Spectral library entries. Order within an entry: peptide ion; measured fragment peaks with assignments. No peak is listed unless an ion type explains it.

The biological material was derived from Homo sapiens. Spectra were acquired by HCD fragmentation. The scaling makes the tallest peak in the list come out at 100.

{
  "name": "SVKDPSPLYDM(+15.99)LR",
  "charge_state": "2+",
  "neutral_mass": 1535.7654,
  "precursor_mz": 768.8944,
  "peakList": [[136.076, 13, "imm Y"], [157.098, 2, "internal PS-CO"], [159.113, 16, "a2"], [175.120, 13, "y1"], [185.092, 5, "internal PS"], [187.108, 3, "b2"], [244.129, 19, "internal KD"], [282.144, 2, "internal PSP"], [288.204, 3, "y2"], [315.205, 8, "b3"], [343.198, 2, "internal VKD"], [371.241, 3, "y3-CH4SO"], [412.221, 13, "b4-H2O"], [428.214, 3, "internal KDPS"], [430.231, 73, "b4"], [435.240, 4, "y3"], [462.236, 4, "y7^2"], [550.266, 3, "y4"], [614.314, 3, "b6"], [643.840, 13, "y11-CH4SO^2"], [675.840, 32, "y11^2"], [923.465, 26, "y7"], [1010.503, 9, "y8"], [1043.558, 61, "y9-CH4SO"], [1090.527, 3, "y9-NH3"], [1107.553, 100, "y9"], [1158.585, 12, "y10-CH4SO"], [1222.581, 23, "y10"]]
}
Probability correct: 0.99

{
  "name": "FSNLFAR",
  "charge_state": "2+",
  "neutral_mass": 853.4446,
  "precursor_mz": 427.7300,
  "peakList": [[120.081, 100, "imm F"], [175.119, 8, "y1"], [202.082, 3, "internal SN"], [207.113, 24, "a2"], [235.108, 6, "b2"], [246.156, 7, "y2"], [393.223, 26, "y3"], [506.309, 19, "y4"], [603.324, 5, "y5-NH3"], [620.350, 54, "y5"], [707.380, 44, "y6"]]
}
Probability correct: 0.99

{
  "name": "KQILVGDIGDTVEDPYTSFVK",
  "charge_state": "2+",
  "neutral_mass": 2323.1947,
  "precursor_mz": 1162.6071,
  "peakList": [[120.081, 8, "imm F"], [129.102, 29, "y1-H2O"], [130.086, 7, "y1-NH3"], [136.076, 6, "imm Y"], [147.113, 17, "y1"], [213.160, 7, "internal LV"], [214.155, 8, "internal QI-CO"], [227.175, 7, "internal IL"], [233.128, 6, "internal PY-CO"], [239.150, 15, "b2-H2O"], [240.134, 21, "b2-NH3"], [242.150, 15, "internal QI"], [246.181, 19, "y2"], [257.160, 17, "b2"], [261.123, 7, "internal PY"], [344.160, 7, "internal PYT-H2O"], [352.233, 13, "b3-H2O"], [353.218, 15, "b3-NH3"], [355.234, 12, "internal QIL"], [362.170, 8, "internal PYT"], [370.244, 34, "b3"], [393.249, 11, "y3"], [455.333, 13, "a4"], [480.281, 15, "y4"], [483.328, 24, "b4"], [554.401, 12, "a5"], [581.329, 17, "y5"], [582.397, 29, "b5"], [596.271, 7, "internal PYTSF"], [692.318, 13, "y12-NH3^2"], [695.338, 8, "internal PYTSFV"], [754.445, 16, "b7"], [841.444, 100, "y7"], [867.529, 10, "b8"]]
}
Probability correct: 0.99

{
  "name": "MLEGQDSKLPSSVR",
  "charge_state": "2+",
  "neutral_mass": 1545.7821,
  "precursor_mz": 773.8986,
  "peakList": [[175.120, 9, "y1"], [186.088, 2, "internal GQ"], [215.138, 1, "internal LE-CO"], [217.137, 29, "a2"], [243.133, 2, "internal LE"], [244.093, 2, "internal QD"], [245.133, 12, "b2"], [274.188, 1, "y2"], [297.120, 7, "internal EGQ-H2O"], [300.156, 1, "internal LEG"], [315.128, 1, "internal EGQ"], [361.220, 2, "y3"], [374.176, 7, "b3"], [430.156, 2, "internal EGQD"], [448.252, 2, "y4"], [494.779, 2, "y9^2"], [528.286, 5, "y5-NH3"], [545.305, 100, "y5"], [559.257, 2, "b5"], [587.315, 21, "y11^2"], [642.832, 8, "y12-H2O^2"], [643.331, 8, "y12-NH3^2"], [651.835, 10, "y12^2"], [658.390, 35, "y6"], [674.282, 2, "b6"], [708.375, 7, "y13^2"], [765.393, 5, "prec-NH3^2"], [786.486, 14, "y7"], [873.515, 34, "y8"], [970.533, 2, "y9-H2O"], [984.487, 8, "b9-H2O"], [988.546, 25, "y9"], [1002.496, 12, "b9"], [1116.590, 2, "y10"], [1173.621, 17, "y11"], [1302.659, 10, "y12"]]
}
Probability correct: 0.99

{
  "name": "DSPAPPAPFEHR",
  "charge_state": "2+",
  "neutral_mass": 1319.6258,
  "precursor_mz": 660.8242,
  "peakList": [[141.103, 4, "internal PA-CO"], [169.098, 9, "internal PA"], [175.073, 1, "a2"], [175.120, 4, "y1"], [195.114, 1, "internal PP"], [203.067, 2, "b2"], [256.131, 1, "internal SPA"], [266.151, 4, "internal PAP"], [282.110, 13, "b3-H2O"], [300.121, 9, "b3"], [312.180, 7, "y2"], [353.148, 2, "b4-H2O"], [371.159, 9, "b4"], [378.695, 1, "y6^2"], [427.222, 6, "y7^2"], [466.744, 1, "y8-H2O^2"], [467.240, 1, "y8-NH3^2"], [468.210, 2, "b5"], [475.749, 100, "y8^2"], [559.796, 4, "y10^2"], [603.312, 1, "y11^2"], [639.318, 3, "internal PPAPFE"], [685.346, 11, "y5"], [756.383, 4, "y6"], [853.435, 20, "y7"], [933.467, 1, "y8-NH3"], [950.490, 48, "y8"], [1021.525, 4, "y9"], [1118.574, 1, "y10"]]
}
Probability correct: 0.99